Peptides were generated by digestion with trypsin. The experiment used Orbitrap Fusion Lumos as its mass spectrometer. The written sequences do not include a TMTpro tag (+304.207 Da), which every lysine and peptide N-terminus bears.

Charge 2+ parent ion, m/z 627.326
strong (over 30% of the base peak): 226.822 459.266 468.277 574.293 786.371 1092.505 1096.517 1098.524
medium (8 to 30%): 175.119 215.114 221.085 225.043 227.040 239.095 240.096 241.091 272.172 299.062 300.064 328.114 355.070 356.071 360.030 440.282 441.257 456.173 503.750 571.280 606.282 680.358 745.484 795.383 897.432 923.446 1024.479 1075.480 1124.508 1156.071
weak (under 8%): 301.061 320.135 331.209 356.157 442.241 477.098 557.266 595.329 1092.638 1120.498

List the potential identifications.
YPN(+0.98)DQVGR
P(correct): 99%
Competing matches: none close

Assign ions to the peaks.
y1 175.12; y2-NH3 215.11; internal PN(+0.98)D 328.11; y3 331.21; a1 440.28; y4-H2O 441.26; y4-NH3 442.24; internal PN(+0.98)DQ 456.17; y4 459.27; b1 468.28; y5-NH3 557.27; y5 574.29; b3 680.36; y7 786.37; b4 795.38; b5 923.45

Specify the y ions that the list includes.
y1, y3, y4, y5 and y7.